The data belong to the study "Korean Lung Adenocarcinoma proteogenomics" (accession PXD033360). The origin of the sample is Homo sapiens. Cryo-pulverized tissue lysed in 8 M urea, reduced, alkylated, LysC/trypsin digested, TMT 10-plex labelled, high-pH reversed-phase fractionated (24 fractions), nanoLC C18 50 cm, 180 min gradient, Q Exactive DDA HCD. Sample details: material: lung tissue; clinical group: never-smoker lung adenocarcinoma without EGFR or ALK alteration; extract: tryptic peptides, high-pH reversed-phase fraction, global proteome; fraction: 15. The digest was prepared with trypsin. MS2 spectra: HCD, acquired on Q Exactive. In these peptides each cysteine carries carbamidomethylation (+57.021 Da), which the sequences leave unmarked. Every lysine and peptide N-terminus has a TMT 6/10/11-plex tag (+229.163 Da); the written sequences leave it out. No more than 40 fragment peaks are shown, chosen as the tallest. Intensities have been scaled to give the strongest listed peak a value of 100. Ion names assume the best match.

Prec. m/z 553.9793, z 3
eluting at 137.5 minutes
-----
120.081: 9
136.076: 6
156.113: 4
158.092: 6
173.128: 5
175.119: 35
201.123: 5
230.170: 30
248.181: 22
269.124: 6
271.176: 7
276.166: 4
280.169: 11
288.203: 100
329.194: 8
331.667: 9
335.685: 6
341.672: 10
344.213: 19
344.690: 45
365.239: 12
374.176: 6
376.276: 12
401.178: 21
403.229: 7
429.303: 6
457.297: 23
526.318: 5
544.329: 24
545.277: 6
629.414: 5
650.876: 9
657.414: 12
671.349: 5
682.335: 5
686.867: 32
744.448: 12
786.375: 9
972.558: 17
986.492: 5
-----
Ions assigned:
175.119  y1 +R
288.203  y2 +L
403.229  y3 +D
280.169  y4 2+ +R
344.690  y5 2+ +E
344.213  b1 +N
457.297  b2 +L
544.329  b3 +S
657.414  b4 +L
744.448  b5 +S
972.558  b7 +ID
686.867  b10 2+ +ERD
158.092  y1-NH3
271.176  y2-NH3
671.349  y5-NH3
335.685  y5-H2O 2+
786.375  y6-NH3
986.492  y8-NH3
526.318  b3-H2O
429.303  a2
629.414  a4
173.128  internal LS-CO
201.123  internal LS
401.178  internal DER
230.170  intact tag
Matches:
#1 NLSLSIDERDLR (99%)
Elemental formula: C67[13C]4H123N20[15N]O24
Precursor error: +0.4 ppm
Matched intensity: 78%
Backbone bonds with an ion: 10 of 11
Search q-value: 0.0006
Measured neutral mass: 1658.916 Da
Residues the ladder does not order: I6-D7